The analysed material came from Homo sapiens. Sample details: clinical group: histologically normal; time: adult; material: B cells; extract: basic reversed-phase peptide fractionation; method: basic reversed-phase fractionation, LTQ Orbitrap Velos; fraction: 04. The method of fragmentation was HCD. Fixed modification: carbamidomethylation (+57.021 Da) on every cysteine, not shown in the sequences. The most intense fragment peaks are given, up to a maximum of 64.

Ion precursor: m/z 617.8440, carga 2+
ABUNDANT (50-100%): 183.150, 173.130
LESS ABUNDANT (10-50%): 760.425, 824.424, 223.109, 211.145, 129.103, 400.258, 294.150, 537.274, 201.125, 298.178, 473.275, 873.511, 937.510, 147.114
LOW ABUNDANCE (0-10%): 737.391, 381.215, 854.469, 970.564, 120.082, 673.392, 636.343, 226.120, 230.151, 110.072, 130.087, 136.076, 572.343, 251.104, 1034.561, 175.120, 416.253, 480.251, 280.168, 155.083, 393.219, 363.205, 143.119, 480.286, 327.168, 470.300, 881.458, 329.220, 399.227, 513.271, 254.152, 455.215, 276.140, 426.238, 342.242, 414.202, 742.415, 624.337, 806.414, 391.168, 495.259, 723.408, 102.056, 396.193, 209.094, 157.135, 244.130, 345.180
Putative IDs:
- SLPLSTVGSVM(ox)K [99%]
Formula: C53H95N13O18S
Calculated mass: 1233.6639 Da
Mass error: +7.7 ppm
Explained intensity: 57%
From protein: AP-1 complex subunit beta-1 (AP1B1, Q10567)
Location: 794-805
Protein's organism: Homo sapiens
Observed mass: 1233.673 Da
Interpreted peaks: 129.103 = y1-H2O, 130.087 = y1-NH3, 147.114 = y1, 173.130 = a2, 201.125 = b2, 226.120 = int VGS-H2O, 230.151 = y2-CH4SO, 244.130 = int VGS, 276.140 = y2-H2O, 280.168 = b3-H2O, 294.150 = y2, 298.178 = b3, 329.220 = y3-CH4SO, 345.180 = int STVG, 391.168 = int GSVM(ox), 393.219 = y3, 399.227 = int PLST, 416.253 = y4-CH4SO, 473.275 = y5-CH4SO, 480.251 = y4, 480.286 = b5-H2O, 537.274 = y5, 572.343 = y6-CH4SO, 636.343 = y6, 673.392 = y7-CH4SO, 737.391 = y7, 760.425 = y8-CH4SO, 806.414 = y8-H2O, 824.424 = y8, 873.511 = y9-CH4SO, 937.510 = y9, 970.564 = y10-CH4SO, 1034.561 = y10